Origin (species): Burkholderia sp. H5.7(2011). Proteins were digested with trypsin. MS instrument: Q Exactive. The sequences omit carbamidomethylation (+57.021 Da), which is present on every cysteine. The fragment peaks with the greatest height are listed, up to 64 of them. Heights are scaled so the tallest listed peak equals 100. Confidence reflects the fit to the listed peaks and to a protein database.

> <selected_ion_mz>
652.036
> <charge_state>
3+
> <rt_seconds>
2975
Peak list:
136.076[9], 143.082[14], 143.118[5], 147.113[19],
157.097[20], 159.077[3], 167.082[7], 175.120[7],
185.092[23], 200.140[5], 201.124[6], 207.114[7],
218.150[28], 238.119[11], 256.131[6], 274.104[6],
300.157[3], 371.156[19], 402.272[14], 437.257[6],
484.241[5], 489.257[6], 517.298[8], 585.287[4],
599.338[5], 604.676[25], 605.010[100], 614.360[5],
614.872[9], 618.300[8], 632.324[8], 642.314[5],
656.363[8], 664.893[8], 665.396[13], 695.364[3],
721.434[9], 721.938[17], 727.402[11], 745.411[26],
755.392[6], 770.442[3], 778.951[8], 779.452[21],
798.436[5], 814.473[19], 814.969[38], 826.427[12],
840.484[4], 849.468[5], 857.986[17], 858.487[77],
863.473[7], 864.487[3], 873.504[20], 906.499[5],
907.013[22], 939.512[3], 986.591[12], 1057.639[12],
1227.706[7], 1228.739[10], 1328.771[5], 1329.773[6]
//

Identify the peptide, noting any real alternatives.
AAPSADLTGLAIKLDDAIAK [99%]

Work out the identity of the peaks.
m/z 218.15: y2
m/z 745.41: y7
m/z 604.68: y18^3
m/z 873.50: y8
m/z 147.11: y1
m/z 371.16: internal PSAD
m/z 814.47: y16^2
m/z 857.99: y17^2
m/z 143.08: b2
m/z 402.27: y4
m/z 1057.64: y10
m/z 986.59: y9
m/z 727.40: y7-18
m/z 238.12: internal APS-18
m/z 721.43: y14^2
m/z 517.30: y5
m/z 632.32: y6
m/z 778.95: y15^2
m/z 664.89: y13^2
m/z 437.26: y8^2
m/z 274.10: internal SAD
m/z 201.12: y2-17
m/z 256.13: internal APS
m/z 1329.77: y13 13C
m/z 484.24: internal PSADL
m/z 849.47: y17-17^2
m/z 1328.77: y13
m/z 200.14: y2-18
m/z 585.29: internal PSADLT
m/z 770.44: y15-17^2
m/z 300.16: internal ADL